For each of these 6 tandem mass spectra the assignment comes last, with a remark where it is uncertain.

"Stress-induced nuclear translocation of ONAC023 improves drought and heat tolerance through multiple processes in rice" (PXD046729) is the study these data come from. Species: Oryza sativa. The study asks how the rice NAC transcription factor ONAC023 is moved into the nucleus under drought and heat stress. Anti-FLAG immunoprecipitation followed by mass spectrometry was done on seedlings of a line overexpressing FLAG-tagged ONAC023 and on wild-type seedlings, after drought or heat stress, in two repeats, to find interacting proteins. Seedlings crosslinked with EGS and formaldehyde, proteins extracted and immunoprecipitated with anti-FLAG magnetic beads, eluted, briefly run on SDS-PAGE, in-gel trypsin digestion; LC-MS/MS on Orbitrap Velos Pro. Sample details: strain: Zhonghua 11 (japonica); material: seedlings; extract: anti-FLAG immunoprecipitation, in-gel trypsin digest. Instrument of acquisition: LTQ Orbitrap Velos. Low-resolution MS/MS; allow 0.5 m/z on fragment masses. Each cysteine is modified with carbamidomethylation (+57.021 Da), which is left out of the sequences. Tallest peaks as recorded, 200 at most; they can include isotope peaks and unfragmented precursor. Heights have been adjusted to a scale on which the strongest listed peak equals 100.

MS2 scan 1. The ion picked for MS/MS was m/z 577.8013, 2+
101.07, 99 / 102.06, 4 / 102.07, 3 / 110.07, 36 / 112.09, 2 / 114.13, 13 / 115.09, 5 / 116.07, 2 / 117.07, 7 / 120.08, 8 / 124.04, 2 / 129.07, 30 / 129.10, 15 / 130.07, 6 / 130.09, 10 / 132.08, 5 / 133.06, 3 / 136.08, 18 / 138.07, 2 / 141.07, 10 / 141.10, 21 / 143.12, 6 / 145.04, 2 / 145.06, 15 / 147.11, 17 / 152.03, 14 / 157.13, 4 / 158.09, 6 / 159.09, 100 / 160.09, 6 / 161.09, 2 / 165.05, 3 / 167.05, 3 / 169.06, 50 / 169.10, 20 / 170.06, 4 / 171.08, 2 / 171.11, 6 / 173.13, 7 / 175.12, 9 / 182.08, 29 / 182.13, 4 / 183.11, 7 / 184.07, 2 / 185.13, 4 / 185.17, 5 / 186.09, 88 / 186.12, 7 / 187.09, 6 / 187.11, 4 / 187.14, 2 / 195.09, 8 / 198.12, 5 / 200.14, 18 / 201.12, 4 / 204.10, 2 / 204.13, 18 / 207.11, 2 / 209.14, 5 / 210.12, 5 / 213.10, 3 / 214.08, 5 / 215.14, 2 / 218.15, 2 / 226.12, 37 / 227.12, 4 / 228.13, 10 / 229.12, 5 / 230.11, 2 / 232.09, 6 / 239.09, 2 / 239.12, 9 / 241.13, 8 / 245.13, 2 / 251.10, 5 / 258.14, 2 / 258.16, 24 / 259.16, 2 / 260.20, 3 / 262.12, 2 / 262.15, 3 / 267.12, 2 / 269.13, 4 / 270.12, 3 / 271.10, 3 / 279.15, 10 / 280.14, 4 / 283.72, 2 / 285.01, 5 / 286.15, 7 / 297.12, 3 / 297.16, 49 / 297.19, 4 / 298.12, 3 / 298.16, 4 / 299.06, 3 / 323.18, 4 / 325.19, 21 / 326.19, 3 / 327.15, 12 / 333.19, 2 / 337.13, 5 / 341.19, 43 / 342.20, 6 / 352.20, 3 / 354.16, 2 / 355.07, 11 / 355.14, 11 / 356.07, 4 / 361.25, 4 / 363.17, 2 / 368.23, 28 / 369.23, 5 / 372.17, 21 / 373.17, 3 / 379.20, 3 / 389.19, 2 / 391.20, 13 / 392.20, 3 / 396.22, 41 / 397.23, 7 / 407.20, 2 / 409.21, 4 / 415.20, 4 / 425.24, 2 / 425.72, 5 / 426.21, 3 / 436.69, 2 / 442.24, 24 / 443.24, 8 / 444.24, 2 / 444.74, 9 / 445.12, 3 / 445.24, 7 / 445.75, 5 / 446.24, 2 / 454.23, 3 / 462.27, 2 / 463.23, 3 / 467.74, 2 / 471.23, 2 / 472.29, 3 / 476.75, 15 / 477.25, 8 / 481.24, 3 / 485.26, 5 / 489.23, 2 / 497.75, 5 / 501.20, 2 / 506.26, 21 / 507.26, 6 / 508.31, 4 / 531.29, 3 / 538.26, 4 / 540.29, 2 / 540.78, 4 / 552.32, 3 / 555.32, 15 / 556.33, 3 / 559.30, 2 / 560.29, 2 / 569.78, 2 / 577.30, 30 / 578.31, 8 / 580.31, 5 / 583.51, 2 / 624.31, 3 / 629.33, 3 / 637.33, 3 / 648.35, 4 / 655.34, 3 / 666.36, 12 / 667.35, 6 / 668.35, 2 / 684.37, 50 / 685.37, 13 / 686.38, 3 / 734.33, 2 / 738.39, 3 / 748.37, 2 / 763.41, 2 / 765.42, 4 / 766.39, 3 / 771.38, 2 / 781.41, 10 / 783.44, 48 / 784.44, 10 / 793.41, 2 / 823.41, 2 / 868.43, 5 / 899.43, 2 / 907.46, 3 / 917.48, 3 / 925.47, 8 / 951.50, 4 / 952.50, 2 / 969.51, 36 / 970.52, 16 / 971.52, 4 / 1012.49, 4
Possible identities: unidentified
Observed mass: 1153.588 Da

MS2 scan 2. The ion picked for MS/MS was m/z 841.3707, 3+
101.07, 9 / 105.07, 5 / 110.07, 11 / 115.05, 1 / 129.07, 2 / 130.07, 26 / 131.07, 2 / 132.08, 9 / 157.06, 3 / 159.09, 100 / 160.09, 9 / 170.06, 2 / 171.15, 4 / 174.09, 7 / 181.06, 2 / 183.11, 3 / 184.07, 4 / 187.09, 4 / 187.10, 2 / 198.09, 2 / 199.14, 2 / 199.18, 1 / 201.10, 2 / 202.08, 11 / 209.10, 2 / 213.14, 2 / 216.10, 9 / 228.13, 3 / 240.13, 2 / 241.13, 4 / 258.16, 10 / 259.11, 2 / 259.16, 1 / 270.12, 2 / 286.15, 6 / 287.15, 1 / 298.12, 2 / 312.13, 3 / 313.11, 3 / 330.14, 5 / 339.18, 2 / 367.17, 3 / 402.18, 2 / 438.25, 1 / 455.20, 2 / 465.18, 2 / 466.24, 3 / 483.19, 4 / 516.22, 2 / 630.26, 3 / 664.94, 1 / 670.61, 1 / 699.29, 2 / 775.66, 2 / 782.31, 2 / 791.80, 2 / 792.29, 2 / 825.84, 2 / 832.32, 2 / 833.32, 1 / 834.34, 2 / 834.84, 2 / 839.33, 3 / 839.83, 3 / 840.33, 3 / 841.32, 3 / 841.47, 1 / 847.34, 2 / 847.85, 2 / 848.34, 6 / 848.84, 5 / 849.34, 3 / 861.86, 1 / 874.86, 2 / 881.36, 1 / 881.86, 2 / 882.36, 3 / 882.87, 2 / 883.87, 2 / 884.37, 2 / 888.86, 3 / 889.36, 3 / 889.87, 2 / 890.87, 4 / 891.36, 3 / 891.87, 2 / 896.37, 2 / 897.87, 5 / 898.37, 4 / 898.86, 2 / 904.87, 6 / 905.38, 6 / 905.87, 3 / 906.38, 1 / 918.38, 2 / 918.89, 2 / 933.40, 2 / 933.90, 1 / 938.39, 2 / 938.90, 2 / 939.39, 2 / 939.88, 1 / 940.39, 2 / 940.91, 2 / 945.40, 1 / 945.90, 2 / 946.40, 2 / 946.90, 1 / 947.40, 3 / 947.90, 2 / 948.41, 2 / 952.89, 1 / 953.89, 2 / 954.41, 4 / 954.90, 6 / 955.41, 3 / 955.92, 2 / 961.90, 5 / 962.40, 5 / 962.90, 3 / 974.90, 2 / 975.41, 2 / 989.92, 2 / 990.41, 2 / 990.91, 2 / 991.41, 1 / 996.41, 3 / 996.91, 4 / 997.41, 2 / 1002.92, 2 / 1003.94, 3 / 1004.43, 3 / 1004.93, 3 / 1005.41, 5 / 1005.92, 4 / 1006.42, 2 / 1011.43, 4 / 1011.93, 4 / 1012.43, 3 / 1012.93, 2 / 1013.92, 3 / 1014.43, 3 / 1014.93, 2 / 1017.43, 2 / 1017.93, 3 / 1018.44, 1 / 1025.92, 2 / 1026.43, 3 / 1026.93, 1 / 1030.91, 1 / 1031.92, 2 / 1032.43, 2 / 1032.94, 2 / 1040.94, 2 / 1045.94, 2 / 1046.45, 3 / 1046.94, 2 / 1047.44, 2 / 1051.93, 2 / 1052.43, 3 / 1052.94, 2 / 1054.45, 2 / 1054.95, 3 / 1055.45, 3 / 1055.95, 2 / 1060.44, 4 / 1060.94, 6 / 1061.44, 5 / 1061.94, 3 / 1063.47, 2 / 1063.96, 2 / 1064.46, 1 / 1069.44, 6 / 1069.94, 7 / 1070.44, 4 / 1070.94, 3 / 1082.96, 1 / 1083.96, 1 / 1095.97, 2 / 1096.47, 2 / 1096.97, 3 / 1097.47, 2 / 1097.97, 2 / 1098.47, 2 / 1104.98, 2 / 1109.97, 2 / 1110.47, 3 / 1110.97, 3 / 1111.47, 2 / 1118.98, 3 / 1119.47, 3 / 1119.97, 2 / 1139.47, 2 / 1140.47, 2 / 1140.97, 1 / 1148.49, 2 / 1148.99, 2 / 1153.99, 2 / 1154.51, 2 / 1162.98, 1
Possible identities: unknown
Observed mass: 2521.090 Da

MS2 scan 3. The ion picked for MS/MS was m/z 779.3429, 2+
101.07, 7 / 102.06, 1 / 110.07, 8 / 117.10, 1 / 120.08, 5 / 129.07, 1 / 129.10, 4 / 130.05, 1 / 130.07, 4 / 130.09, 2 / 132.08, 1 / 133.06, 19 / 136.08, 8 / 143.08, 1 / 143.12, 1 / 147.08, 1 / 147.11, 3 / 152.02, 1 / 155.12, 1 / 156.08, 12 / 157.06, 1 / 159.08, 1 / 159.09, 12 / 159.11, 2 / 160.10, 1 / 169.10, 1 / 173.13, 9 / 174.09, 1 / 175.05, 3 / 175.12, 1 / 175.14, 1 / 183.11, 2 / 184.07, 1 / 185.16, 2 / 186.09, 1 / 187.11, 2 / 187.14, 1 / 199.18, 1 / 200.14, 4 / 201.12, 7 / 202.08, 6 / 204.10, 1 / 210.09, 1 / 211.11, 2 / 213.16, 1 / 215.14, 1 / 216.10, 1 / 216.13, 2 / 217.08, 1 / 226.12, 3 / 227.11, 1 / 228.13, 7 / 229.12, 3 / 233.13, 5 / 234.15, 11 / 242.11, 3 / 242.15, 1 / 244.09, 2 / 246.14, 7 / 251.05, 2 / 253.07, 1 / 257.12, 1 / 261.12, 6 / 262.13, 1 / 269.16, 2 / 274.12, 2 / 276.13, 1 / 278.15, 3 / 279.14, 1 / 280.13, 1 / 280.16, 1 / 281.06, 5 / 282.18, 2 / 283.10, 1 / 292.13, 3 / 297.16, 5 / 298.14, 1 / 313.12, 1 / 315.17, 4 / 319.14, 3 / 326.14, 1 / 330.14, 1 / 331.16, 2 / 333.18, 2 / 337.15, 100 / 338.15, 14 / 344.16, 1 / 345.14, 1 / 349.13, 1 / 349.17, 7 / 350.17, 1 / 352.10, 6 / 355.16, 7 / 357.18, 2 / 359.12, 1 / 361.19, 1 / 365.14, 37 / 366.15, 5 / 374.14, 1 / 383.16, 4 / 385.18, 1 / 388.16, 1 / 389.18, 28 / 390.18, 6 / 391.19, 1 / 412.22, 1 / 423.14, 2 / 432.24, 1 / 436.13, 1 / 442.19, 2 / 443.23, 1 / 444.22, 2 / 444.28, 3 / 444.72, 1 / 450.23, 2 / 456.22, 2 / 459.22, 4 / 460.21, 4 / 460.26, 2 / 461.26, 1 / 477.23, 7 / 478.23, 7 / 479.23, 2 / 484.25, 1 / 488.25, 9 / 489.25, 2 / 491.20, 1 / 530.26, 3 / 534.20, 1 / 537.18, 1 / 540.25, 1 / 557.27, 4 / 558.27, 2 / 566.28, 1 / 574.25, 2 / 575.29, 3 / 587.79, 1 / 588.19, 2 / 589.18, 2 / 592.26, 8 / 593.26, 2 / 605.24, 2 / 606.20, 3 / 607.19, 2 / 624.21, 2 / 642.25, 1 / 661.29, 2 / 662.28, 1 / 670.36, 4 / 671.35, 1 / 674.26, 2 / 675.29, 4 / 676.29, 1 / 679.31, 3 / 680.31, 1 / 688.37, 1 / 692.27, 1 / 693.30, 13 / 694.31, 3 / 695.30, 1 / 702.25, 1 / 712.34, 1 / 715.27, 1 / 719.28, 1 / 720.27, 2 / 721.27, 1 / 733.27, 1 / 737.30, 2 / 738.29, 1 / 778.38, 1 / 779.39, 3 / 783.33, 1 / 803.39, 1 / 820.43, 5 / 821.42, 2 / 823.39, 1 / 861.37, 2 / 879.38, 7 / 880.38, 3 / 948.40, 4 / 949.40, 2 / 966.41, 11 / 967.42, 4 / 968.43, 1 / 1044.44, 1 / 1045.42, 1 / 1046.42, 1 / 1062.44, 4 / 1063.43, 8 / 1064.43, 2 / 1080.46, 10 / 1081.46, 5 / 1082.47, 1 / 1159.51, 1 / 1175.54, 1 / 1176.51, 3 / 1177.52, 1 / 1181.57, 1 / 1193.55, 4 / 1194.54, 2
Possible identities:
- YS(ph)FNVEYSGLGNK (0.95)
Observed mass: 1556.671 Da
Interpreted peaks: 120.08: imm. F, 129.10: y1-H2O, 147.11: y1, 233.13: b2-H3PO4, 261.12: y2, 488.25: y5, 489.25: y5 13C, 557.27: y6-H2O, 558.27: y6-H2O 13C, 575.29: y6, 592.26: b4, 720.27: y7-H2O, 721.27: y7-H2O 13C, 948.40: y9-H2O, 949.40: y9-H2O 13C, 966.41: y9, 967.42: y9 13C, 1062.44: y10-H2O, 1063.43: y10-NH3, 1064.43: y10-NH3 13C, 1080.46: y10, 1081.46: y10 13C

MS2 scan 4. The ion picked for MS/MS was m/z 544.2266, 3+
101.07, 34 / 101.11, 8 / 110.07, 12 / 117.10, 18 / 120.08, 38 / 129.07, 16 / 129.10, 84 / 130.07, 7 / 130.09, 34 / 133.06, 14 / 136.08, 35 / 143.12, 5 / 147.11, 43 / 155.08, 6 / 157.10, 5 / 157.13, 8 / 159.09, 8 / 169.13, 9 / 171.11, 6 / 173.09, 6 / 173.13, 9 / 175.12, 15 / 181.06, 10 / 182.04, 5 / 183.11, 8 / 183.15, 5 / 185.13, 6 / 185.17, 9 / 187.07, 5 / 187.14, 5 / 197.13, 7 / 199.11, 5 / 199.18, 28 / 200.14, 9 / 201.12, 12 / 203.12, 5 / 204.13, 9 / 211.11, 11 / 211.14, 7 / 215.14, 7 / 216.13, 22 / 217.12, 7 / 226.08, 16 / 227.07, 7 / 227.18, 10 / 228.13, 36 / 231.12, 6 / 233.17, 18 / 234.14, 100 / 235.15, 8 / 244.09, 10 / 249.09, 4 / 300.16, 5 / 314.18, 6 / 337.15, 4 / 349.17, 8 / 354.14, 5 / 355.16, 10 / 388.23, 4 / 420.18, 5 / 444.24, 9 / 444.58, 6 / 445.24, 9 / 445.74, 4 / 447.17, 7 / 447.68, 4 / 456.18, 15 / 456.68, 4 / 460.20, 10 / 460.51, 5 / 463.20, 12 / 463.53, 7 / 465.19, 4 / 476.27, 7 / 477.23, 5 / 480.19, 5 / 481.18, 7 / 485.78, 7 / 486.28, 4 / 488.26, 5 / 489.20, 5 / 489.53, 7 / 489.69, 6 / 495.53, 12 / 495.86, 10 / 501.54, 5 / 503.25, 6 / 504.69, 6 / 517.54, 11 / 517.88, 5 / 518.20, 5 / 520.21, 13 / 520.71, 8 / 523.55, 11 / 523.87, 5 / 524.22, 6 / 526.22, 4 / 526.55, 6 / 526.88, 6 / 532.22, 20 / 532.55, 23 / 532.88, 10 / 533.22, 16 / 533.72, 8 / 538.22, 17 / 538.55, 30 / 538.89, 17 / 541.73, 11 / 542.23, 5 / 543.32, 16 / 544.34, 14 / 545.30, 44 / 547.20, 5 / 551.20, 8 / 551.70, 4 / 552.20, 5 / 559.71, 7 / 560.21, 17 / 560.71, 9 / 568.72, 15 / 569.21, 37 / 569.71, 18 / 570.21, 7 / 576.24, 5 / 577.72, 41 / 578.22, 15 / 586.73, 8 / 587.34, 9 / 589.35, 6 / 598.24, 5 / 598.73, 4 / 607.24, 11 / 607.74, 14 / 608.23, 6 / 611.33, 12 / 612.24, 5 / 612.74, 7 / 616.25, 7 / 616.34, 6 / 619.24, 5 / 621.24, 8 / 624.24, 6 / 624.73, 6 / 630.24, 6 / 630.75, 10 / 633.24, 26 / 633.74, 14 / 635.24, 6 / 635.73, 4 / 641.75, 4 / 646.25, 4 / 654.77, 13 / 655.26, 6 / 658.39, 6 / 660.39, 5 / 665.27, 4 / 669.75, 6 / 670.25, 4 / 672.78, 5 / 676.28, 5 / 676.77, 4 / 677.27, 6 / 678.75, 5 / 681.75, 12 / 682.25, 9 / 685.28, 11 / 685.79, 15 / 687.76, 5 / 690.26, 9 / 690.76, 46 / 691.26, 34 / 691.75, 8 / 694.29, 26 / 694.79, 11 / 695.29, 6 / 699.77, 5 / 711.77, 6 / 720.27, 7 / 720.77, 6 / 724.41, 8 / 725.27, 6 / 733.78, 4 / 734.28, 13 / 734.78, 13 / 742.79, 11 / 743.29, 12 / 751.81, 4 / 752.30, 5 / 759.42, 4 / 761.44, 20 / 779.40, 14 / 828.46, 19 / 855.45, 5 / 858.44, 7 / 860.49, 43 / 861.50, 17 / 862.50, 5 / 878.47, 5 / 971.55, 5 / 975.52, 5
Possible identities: no confident match
Observed mass: 1629.658 Da

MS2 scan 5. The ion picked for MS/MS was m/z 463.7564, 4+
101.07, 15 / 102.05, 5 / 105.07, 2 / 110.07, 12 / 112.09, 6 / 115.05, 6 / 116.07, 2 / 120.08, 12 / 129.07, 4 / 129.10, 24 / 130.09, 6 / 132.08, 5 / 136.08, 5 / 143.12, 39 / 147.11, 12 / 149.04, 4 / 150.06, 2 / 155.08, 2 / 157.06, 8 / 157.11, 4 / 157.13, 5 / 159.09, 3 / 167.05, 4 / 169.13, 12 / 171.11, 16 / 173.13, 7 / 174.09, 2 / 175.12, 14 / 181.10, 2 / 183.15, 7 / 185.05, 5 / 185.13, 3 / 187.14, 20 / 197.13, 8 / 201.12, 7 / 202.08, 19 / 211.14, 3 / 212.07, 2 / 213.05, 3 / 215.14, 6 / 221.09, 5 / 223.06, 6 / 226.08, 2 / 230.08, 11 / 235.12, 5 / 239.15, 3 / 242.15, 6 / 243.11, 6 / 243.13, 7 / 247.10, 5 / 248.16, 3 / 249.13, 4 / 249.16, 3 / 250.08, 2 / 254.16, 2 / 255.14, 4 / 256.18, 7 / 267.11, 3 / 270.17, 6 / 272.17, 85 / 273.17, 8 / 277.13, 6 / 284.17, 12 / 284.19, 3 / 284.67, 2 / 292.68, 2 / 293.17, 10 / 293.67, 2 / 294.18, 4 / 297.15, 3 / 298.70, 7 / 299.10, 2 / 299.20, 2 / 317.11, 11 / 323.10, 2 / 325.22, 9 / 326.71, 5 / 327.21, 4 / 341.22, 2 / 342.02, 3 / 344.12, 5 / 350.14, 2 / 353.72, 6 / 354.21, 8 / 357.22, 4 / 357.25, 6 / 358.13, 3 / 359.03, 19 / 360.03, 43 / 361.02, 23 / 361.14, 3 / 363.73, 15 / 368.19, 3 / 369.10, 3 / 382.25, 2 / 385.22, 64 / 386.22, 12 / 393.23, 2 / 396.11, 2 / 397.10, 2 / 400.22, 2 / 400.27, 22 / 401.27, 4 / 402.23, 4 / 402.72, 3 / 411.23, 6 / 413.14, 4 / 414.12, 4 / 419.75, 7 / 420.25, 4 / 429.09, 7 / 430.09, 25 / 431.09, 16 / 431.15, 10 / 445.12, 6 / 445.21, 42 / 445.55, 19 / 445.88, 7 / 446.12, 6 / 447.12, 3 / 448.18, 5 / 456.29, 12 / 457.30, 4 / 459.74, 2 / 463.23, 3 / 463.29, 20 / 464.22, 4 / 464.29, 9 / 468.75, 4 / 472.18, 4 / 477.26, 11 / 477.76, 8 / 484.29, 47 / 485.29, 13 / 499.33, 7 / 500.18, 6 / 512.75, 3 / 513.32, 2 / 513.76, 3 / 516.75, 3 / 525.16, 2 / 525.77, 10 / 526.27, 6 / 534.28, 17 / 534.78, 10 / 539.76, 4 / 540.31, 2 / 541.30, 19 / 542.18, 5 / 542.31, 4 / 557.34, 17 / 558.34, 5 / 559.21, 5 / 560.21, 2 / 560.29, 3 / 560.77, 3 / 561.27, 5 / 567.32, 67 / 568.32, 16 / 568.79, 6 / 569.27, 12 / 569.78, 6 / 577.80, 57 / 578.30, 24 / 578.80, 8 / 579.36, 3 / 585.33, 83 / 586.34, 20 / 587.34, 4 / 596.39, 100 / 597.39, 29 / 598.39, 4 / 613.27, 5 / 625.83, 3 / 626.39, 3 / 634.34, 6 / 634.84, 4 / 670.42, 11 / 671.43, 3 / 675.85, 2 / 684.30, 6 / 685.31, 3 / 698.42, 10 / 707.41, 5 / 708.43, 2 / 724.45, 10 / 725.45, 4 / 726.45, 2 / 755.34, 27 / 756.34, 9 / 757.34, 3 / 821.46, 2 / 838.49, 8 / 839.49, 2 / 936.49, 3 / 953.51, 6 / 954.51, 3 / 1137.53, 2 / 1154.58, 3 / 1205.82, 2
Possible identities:
- KT(ph)FLKVFSHVLSIPR (0.60)
- KTFLKVFS(ph)HVLSIPR (0.35)
Observed mass: 1850.996 Da
Interpreted peaks, assuming the first: 101.07: a1, 110.07: imm. H, 120.08: imm. F, 175.12: y1, 272.17: y2, 293.17: y5²⁺ or b2-NH3, 385.22: y3, 386.22: y3 13C, 567.32: y5-H2O, 568.32: y5-H2O 13C, 577.80: y10²⁺, 585.33: y5, 586.34: y5 13C, 698.42: b5 or y12²⁺, 821.46: y7, 1154.58: y10

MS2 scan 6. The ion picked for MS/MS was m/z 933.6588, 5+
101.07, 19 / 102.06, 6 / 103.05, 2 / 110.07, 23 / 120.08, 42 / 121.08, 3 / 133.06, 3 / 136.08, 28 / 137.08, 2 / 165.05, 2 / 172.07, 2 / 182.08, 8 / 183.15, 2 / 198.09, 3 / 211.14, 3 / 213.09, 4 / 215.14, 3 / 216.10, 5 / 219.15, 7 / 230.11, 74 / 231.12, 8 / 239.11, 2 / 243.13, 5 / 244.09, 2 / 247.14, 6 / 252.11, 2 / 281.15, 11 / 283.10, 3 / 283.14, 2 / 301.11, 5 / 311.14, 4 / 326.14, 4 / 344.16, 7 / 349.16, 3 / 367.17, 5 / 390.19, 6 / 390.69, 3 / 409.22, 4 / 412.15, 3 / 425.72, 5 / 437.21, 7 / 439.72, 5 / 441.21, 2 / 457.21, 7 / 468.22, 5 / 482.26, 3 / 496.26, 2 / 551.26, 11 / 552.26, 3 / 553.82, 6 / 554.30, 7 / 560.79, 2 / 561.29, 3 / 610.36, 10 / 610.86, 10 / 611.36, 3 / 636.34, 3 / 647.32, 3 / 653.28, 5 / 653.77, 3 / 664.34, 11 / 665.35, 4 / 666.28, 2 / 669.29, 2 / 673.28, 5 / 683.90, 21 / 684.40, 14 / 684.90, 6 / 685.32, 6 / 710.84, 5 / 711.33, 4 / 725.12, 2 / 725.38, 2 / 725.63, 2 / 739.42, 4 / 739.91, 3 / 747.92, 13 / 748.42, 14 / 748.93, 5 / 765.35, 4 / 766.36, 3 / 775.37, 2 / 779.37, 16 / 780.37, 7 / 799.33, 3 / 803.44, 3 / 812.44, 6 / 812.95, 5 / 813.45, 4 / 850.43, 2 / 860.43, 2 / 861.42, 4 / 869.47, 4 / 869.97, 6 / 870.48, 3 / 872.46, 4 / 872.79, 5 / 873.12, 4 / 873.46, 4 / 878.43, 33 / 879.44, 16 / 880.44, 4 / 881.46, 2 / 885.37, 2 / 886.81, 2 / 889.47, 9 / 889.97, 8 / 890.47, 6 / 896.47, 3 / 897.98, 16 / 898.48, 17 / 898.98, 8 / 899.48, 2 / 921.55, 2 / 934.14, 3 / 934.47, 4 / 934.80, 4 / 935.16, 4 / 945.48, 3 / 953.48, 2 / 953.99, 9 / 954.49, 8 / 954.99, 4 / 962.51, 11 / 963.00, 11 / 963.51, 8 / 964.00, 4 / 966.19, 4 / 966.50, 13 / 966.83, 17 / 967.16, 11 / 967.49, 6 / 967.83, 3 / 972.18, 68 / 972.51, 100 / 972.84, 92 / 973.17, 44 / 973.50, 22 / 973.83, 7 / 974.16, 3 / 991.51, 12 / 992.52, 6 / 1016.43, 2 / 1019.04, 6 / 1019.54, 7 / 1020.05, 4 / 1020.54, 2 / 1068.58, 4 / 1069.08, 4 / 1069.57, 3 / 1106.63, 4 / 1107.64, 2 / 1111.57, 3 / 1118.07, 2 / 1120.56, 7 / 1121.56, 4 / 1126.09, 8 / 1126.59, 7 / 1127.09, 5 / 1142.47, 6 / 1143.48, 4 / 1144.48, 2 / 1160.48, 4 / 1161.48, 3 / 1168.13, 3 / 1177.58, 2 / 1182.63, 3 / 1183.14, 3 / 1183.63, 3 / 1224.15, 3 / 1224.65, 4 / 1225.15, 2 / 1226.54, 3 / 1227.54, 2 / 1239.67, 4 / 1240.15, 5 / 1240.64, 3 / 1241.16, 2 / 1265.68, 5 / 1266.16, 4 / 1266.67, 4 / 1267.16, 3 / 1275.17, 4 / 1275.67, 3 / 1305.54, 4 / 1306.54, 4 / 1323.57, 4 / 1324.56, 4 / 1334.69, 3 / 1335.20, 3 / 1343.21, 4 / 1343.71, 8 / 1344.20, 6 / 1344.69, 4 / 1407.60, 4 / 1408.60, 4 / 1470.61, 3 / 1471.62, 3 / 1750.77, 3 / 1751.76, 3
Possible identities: no confident match
Observed mass: 4663.258 Da